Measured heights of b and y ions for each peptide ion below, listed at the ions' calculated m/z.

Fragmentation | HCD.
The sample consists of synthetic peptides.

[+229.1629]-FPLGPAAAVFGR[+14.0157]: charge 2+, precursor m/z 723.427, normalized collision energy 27
	peak_mz:189.135; h:50; assignment:y1
	peak_mz:246.156; h:10; assignment:y2
	peak_mz:377.239; h:1000; assignment:b1
	peak_mz:474.291; h:20; assignment:b2
	peak_mz:535.311; h:110; assignment:y11++
	peak_mz:563.330; h:20; assignment:y5
	peak_mz:587.375; h:70; assignment:b3
	peak_mz:644.397; h:90; assignment:b4
	peak_mz:802.457; h:70; assignment:y8
	peak_mz:812.487; h:20; assignment:b6
	peak_mz:859.478; h:90; assignment:y9
	peak_mz:954.561; h:20; assignment:b8
	peak_mz:972.562; h:20; assignment:y10
	peak_mz:1053.629; h:40; assignment:b9
	peak_mz:1069.615; h:590; assignment:y11
	peak_mz:1257.719; h:30; assignment:b11

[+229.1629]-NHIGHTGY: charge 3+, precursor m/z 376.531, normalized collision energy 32
	peak_mz:182.081; h:490; assignment:y1
	peak_mz:239.103; h:230; assignment:y2
	peak_mz:241.140; h:120; assignment:b2++
	peak_mz:326.192; h:70; assignment:b4++
	peak_mz:344.213; h:610; assignment:b1
	peak_mz:394.722; h:190; assignment:b5++
	peak_mz:473.756; h:90; assignment:b7++
	peak_mz:477.209; h:50; assignment:y4
	peak_mz:481.272; h:1000; assignment:b2
	peak_mz:534.231; h:90; assignment:y5
	peak_mz:594.356; h:330; assignment:b3
	peak_mz:651.378; h:540; assignment:b4

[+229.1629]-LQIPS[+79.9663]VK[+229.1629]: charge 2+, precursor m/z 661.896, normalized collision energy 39
	peak_mz:343.254; h:450; assignment:b1
	peak_mz:376.276; h:380; assignment:y1
	peak_mz:471.313; h:1000; assignment:b2
	peak_mz:475.344; h:140; assignment:y2
	peak_mz:584.397; h:560; assignment:b3

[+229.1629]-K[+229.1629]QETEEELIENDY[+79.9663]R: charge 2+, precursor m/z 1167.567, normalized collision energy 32
	peak_mz:175.119; h:120; assignment:y1
	peak_mz:418.149; h:1000; assignment:y2
	peak_mz:533.176; h:60; assignment:y3
	peak_mz:587.428; h:240; assignment:b1
	peak_mz:647.219; h:250; assignment:y4
	peak_mz:666.856; h:60; assignment:b7++
	peak_mz:715.487; h:100; assignment:b2
	peak_mz:723.398; h:110; assignment:b8++
	peak_mz:776.261; h:140; assignment:y5
	peak_mz:779.940; h:70; assignment:b9++
	peak_mz:844.529; h:150; assignment:b3
	peak_mz:889.345; h:90; assignment:y6
	peak_mz:945.577; h:40; assignment:b4
	peak_mz:958.996; h:120; assignment:b12++
	peak_mz:1002.429; h:120; assignment:y7
	peak_mz:1074.620; h:150; assignment:b5
	peak_mz:1080.511; h:60; assignment:b13++
	peak_mz:1131.472; h:80; assignment:y8
	peak_mz:1203.662; h:120; assignment:b6
	peak_mz:1260.514; h:60; assignment:y9
	peak_mz:1332.705; h:130; assignment:b7
	peak_mz:1445.789; h:120; assignment:b8
	peak_mz:1490.605; h:70; assignment:y11
	peak_mz:1558.873; h:100; assignment:b9
	peak_mz:1687.915; h:110; assignment:b10
	peak_mz:1916.985; h:170; assignment:b12